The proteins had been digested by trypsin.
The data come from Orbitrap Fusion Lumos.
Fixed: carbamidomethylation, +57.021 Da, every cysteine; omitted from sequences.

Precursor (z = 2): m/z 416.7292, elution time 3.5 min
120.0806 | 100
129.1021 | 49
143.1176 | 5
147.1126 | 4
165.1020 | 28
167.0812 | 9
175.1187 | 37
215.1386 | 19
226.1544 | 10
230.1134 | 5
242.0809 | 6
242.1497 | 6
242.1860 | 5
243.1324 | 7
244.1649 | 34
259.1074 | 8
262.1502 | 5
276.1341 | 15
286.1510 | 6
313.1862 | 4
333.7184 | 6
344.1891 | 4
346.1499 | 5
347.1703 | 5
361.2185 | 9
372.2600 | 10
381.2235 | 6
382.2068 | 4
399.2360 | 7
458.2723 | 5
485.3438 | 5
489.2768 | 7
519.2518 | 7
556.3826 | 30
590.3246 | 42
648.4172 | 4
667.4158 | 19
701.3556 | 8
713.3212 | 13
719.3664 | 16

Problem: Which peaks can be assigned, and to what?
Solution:
- y1+ +R, 175.1187
- y2+ +S, 262.1502
- y3+ +V, 361.2185
- y4+ +Q, 489.2768
- y5+ +T, 590.3246
- y6+ +E, 719.3664
- b2+ +LE, 243.1324
- y3-NH3+, 344.1891
- y6-H2O+, 701.3556
- a2+, 215.1386

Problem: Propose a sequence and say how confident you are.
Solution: {"LETQVSR": "99%"}